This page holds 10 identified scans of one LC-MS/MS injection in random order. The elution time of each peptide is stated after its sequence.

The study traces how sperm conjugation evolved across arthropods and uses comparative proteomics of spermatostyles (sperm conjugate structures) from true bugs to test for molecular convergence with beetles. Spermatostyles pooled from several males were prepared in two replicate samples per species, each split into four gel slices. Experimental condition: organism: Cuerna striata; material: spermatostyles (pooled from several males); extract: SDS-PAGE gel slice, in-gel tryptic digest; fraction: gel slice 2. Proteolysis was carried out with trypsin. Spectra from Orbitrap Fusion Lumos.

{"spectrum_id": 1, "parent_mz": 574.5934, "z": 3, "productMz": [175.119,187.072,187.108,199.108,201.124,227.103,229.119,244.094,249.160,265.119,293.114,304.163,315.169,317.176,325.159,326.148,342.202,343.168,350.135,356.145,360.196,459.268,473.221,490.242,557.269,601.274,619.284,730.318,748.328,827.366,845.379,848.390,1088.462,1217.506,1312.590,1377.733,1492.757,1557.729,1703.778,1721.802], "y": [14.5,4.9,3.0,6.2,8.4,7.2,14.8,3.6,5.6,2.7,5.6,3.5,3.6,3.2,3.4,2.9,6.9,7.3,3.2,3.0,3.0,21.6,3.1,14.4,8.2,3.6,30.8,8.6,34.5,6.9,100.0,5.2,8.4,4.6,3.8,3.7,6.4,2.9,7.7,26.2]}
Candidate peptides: {"VELYEGGEPEEWER": "99%"}
Peak identities: {"175.119": "y1", "304.163": "y2", "490.242": "y3", "619.284": "y4", "748.328": "y5", "845.379": "y6", "1088.462": "y9", "1217.506": "y10", "229.119": "b2", "342.202": "b3", "601.274": "y4-H2O", "730.318": "y5-H2O", "827.366": "y6-H2O", "201.124": "a2", "187.072": "int EG", "199.108": "int EP-CO", "227.103": "int EP", "244.094": "int EGG", "265.119": "int YE-CO", "293.114": "int YE", "350.135": "int YEG", "356.145": "int EPE"}
RT (min): 73.5

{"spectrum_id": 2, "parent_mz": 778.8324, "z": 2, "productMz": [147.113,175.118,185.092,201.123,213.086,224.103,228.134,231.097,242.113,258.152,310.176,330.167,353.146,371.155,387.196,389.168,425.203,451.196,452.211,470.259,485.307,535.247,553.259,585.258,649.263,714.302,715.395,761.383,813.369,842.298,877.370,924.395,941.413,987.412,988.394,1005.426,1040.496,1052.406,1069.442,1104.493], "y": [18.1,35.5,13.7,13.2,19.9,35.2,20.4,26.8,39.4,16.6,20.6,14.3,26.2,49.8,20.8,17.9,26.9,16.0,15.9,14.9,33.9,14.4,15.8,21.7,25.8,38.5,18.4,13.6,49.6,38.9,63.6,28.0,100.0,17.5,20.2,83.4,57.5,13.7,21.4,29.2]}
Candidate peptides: {"GTTEVQVEM[Oxidation]DEM[Oxidation]R": "99%"}
Peak identities: {"175.118": "y1", "451.196": "y3", "842.298": "y6", "1069.442": "y8", "649.263": "y10^2+", "389.168": "b4", "387.196": "y3-CH4SO", "877.370": "y7-CH4SO", "1005.426": "y8-CH4SO", "1052.406": "y8-NH3", "1104.493": "y9-CH4SO", "242.113": "b3-H2O", "371.155": "b4-H2O", "330.167": "int TEV"}
RT (min): 40.4

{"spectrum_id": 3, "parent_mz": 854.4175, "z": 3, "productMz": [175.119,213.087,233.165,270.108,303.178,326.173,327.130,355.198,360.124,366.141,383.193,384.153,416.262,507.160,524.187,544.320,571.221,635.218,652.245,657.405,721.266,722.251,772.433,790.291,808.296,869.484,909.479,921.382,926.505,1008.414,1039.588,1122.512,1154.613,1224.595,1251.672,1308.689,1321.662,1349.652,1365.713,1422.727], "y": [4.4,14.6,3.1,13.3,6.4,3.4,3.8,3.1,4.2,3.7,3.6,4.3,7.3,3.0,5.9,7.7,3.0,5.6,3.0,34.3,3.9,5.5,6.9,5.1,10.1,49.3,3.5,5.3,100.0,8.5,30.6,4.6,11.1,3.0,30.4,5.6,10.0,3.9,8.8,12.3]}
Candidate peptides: {"QTM[Oxidation]M[Oxidation]QSSISLGGGPDLGPDLQLGAR": "99%"}
Peak identities: {"175.119": "y1", "303.178": "y3", "416.262": "y4", "544.320": "y5", "657.405": "y6", "772.433": "y7", "869.484": "y8", "926.505": "y9", "1039.588": "y10", "1154.613": "y11", "1251.672": "y12", "1308.689": "y13", "1365.713": "y14", "1422.727": "y15", "524.187": "b4", "652.245": "b5", "909.479": "y9-NH3", "213.087": "b2-NH3", "360.124": "b3-NH3", "507.160": "b4-NH3", "635.218": "b5-NH3", "721.266": "b6-H2O", "722.251": "b6-NH3", "808.296": "b7-H2O", "921.382": "b8-H2O", "1008.414": "b9-H2O", "270.108": "int GPD", "326.173": "int PDL", "327.130": "int GGPD", "383.193": "int GPDL"}
RT (min): 88.1

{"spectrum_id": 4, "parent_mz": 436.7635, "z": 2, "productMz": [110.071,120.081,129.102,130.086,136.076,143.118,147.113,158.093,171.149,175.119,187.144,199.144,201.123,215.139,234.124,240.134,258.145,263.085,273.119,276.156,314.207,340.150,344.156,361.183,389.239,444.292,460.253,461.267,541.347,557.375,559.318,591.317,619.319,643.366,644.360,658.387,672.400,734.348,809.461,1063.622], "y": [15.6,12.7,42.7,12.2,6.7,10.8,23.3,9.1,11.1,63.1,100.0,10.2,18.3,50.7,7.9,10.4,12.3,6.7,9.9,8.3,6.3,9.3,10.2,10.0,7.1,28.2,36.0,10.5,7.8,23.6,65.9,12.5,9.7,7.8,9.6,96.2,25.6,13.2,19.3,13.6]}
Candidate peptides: {"TLVVVADR": "99%"}
Peak identities: {"175.119": "y1", "361.183": "y3", "460.253": "y4", "559.318": "y5", "658.387": "y6", "215.139": "b2", "314.207": "b3", "158.093": "y1-NH3", "273.119": "y2-NH3", "344.156": "y3-NH3", "187.144": "a2", "171.149": "int VV-CO", "199.144": "int VV"}
RT (min): 51.5

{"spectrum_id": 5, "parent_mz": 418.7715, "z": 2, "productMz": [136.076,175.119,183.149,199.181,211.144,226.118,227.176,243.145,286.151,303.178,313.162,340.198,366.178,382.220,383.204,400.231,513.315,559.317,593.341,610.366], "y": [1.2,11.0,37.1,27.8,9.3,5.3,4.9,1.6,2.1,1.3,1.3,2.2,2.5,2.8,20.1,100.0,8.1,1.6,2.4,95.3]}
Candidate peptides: {"LLPIPQR": "99%"}
Peak identities: {"175.119": "y1", "303.178": "y2", "400.231": "y3", "513.315": "y4", "610.366": "y5", "227.176": "b2", "286.151": "y2-NH3", "382.220": "y3-H2O", "383.204": "y3-NH3", "593.341": "y5-NH3", "199.181": "a2", "183.149": "int LP-CO", "211.144": "int LP", "226.118": "int PQ"}
RT (min): 59.1

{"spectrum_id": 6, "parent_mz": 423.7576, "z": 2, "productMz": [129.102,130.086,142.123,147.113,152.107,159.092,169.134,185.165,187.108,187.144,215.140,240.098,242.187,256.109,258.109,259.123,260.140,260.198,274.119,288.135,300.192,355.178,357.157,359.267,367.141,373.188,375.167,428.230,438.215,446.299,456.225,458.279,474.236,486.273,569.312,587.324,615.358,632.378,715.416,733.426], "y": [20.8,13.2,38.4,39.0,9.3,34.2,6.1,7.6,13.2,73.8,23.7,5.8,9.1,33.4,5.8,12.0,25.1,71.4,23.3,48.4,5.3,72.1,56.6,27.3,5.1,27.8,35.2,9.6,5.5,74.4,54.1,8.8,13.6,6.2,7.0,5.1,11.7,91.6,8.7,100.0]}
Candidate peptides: {"ITWSVIK": "99%"}
Peak identities: {"147.113": "y1", "260.198": "y2", "359.267": "y3", "446.299": "y4", "632.378": "y5", "733.426": "y6", "215.140": "b2", "587.324": "b5", "129.102": "y1-H2O", "130.086": "y1-NH3", "242.187": "y2-H2O", "615.358": "y5-NH3", "715.416": "y6-H2O", "569.312": "b5-H2O", "187.144": "a2", "187.108": "int SV", "256.109": "int WS-H2O", "260.140": "int TW-CO", "274.119": "int WS", "288.135": "int TW", "300.192": "int SVI", "355.178": "int WSV-H2O", "357.157": "int TWS-H2O", "373.188": "int WSV", "375.167": "int TWS", "474.236": "int TWSV", "486.273": "int WSVI", "159.092": "immonium W"}
RT (min): 69.6

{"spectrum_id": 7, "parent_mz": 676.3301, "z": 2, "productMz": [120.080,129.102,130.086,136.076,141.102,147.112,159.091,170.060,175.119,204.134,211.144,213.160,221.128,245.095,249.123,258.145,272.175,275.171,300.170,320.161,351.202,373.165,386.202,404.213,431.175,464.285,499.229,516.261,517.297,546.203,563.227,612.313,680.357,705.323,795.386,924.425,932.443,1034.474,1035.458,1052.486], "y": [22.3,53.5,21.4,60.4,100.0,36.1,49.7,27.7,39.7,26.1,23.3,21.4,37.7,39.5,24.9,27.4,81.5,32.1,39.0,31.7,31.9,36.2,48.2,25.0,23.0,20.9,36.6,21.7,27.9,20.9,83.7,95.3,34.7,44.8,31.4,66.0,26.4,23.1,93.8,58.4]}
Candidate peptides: {"LWQEDYIEQK": "99%"}
Peak identities: {"147.112": "y1", "275.171": "y2", "404.213": "y3", "517.297": "y4", "680.357": "y5", "795.386": "y6", "924.425": "y7", "1052.486": "y8", "300.170": "b2", "129.102": "y1-H2O", "130.086": "y1-NH3", "258.145": "y2-NH3", "386.202": "y3-H2O", "1034.474": "y8-H2O", "1035.458": "y8-NH3", "272.175": "a2", "136.076": "immonium Y", "159.091": "immonium W"}
RT (min): 66.9

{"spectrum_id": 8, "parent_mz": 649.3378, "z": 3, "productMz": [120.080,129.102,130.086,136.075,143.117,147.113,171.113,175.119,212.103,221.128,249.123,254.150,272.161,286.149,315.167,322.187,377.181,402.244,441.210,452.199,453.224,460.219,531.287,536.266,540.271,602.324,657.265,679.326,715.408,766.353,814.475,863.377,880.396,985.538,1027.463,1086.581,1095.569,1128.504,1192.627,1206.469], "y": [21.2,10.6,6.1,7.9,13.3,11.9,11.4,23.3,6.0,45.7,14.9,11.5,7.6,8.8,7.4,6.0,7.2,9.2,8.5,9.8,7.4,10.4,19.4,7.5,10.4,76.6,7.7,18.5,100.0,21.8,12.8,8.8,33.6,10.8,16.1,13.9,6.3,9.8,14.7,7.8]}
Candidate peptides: {"TFQTVDPATGNVIAEVQR": "99%"}
Peak identities: {"175.119": "y1", "402.244": "y3", "531.287": "y4", "602.324": "y5", "715.408": "y6", "814.475": "y7", "985.538": "y9", "1086.581": "y10", "249.123": "b2", "377.181": "b3", "286.149": "y2-NH3", "460.219": "b4-H2O", "221.128": "a2", "441.210": "int PATGN", "120.080": "immonium F"}
RT (min): 79.2

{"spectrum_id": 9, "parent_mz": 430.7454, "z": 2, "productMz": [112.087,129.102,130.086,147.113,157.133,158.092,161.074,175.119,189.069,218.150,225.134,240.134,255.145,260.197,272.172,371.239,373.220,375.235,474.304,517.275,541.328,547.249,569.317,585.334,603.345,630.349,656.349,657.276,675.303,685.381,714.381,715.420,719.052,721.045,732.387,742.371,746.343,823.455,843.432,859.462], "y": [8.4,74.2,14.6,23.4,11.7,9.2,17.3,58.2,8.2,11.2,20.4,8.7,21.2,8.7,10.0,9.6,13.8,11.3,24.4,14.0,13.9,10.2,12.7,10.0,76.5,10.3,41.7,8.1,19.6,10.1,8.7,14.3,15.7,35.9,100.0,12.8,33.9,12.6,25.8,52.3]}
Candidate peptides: {"KEEVVTR": "99%"}
Peak identities: {"175.119": "y1", "375.235": "y3", "474.304": "y4", "603.345": "y5", "732.387": "y6", "158.092": "y1-NH3", "714.381": "y6-H2O", "240.134": "b2-H2O", "112.087": "immonium R-NH3"}
RT (min): 20.6

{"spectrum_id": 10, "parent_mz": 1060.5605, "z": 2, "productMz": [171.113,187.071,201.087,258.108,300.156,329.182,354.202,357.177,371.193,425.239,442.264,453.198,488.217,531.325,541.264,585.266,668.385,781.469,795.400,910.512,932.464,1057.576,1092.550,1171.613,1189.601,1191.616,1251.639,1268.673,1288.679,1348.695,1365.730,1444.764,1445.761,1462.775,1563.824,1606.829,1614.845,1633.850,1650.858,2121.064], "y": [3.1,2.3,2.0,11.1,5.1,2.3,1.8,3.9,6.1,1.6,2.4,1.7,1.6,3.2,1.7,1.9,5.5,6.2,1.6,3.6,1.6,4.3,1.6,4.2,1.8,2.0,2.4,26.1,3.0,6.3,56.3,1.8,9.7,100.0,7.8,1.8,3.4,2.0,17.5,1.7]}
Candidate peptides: {"IGEAVSTPPPNFEIHSGLVR": "99%"}
Peak identities: {"531.325": "y5", "668.385": "y6", "781.469": "y7", "910.512": "y8", "1057.576": "y9", "1171.613": "y10", "1268.673": "y11", "1365.730": "y12", "1462.775": "y13", "1563.824": "y14", "1650.858": "y15", "171.113": "b2", "300.156": "b3", "371.193": "b4", "795.400": "b15^2+", "1251.639": "y11-NH3", "1348.695": "y12-NH3", "1444.764": "y13-H2O", "1445.761": "y13-NH3", "187.071": "int GE", "201.087": "int EA", "258.108": "int GEA", "357.177": "int GEAV", "488.217": "int PNFE", "585.266": "int PPNFE"}
RT (min): 75.4